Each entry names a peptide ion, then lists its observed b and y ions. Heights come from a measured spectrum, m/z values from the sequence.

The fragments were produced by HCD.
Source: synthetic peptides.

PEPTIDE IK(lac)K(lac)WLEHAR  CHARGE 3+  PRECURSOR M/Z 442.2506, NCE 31
175.119 : 80 y1
192.111 : 21 y3++
246.156 : 37 y2
256.632 : 4 y4++
313.174 : 11 y5++
314.207 : 41 b2
350.705 : 10 b4++
383.215 : 66 y3
406.214 : 31 y6++
407.247 : 5 b5++
506.272 : 95 y7++
512.258 : 100 y4
514.324 : 30 b3
606.330 : 83 y8++
625.342 : 73 y5
700.403 : 17 b4
811.421 : 65 y6
942.529 : 1 b6
1011.537 : 9 y7

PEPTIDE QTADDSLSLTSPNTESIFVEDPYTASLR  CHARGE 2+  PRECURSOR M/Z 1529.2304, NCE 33
175.119 : 7 y1
375.235 : 8 y3
446.272 : 7 y4
807.436 : 100 y7
922.463 : 8 y8
1051.505 : 8 y9
1297.642 : 7 y11

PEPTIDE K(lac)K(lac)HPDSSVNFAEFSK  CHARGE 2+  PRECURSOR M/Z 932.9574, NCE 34
147.113 : 33 y1
234.145 : 45 y2
381.213 : 51 y3
401.239 : 54 b2
510.256 : 23 y4
538.298 : 98 b3
569.280 : 20 b9++
581.293 : 25 y5
642.815 : 16 b10++
664.312 : 7 y12++
678.333 : 12 b11++
728.361 : 11 y6
732.841 : 18 y13++
750.378 : 12 b5
842.404 : 14 y7
924.442 : 16 b7
1023.511 : 10 b8
1115.537 : 15 y10
1137.553 : 30 b9
1230.564 : 18 y11
1284.622 : 12 b10
1327.616 : 100 y12
1355.659 : 17 b11
1464.675 : 11 y13
1484.702 : 16 b12

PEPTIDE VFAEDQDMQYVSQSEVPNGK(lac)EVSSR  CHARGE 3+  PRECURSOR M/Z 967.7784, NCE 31
175.119 : 11 y1
247.144 : 12 b2
262.151 : 6 y2
318.181 : 5 b3
349.183 : 11 y3
447.224 : 2 b4
448.251 : 3 y4
523.267 : 34 y9++
562.251 : 2 b5
572.801 : 4 y10++
577.294 : 5 y5
637.323 : 1 y11++
777.410 : 1 y6
788.384 : 3 y14++
805.336 : 7 b7
834.432 : 10 y7
919.450 : 1 y16++
936.377 : 6 b8
948.474 : 3 y8
983.479 : 2 y17++
1045.527 : 100 y9
1064.435 : 13 b9
1144.596 : 11 y10
1170.542 : 1 y20++
1227.499 : 10 b10
1273.638 : 4 y11
1326.567 : 1 b11
1360.670 : 4 y12
1413.599 : 2 b12
1488.729 : 1 y13
1575.761 : 3 y14

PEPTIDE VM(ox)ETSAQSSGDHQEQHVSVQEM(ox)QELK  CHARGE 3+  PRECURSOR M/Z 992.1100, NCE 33
147.113 : 27 y1
247.111 : 100 b2
260.197 : 23 y2
376.154 : 55 b3
389.239 : 19 y3
477.201 : 16 b4
517.298 : 18 y4
664.333 : 17 y5
793.376 : 18 y6
921.435 : 96 y7
933.444 : 62 y15++
1019.468 : 15 y17++
1062.984 : 27 y18++
1106.500 : 79 y19++
1107.535 : 84 y9
1170.530 : 16 y20++
1206.048 : 22 y21++
1249.564 : 37 y22++
1300.088 : 20 y23++
1343.662 : 22 y11
1364.609 : 33 y24++

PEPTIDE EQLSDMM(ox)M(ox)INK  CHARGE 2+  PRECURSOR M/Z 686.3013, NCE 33
147.113 : 39 y1
258.108 : 100 b2
261.156 : 52 y2
371.193 : 11 b3
374.240 : 20 y3
400.179 : 4 y6++
521.275 : 21 y4
668.311 : 22 y5
799.351 : 29 y6
914.378 : 36 y7
1001.410 : 85 y8
1114.494 : 45 y9

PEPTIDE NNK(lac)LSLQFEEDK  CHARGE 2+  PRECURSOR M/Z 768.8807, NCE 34
147.113 : 37 y1
229.093 : 14 b2
262.140 : 22 y2
429.209 : 95 b3
667.293 : 44 y5
795.352 : 20 y6
908.436 : 26 y7
995.468 : 100 y8
1108.552 : 75 y9

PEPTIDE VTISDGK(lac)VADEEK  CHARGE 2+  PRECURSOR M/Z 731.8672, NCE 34
147.113 : 31 y1
201.123 : 45 b2
276.155 : 20 y2
314.207 : 7 b3
405.198 : 7 y3
520.225 : 23 y4
591.262 : 44 y5
658.814 : 6 b12++
690.330 : 25 y6
890.447 : 12 y7
947.468 : 36 y8
1062.495 : 36 y9
1149.527 : 100 y10
1262.611 : 29 y11

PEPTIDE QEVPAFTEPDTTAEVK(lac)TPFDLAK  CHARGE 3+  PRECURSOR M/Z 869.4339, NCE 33
147.113 : 44 y1
218.150 : 12 y2
258.108 : 52 b2
331.234 : 23 y3
357.177 : 47 b3
446.261 : 12 y4
496.277 : 12 y8++
690.382 : 100 y6
791.430 : 72 y7
902.425 : 28 b8
991.546 : 59 y8
1090.614 : 22 y9
1219.657 : 31 y10
1290.694 : 31 y11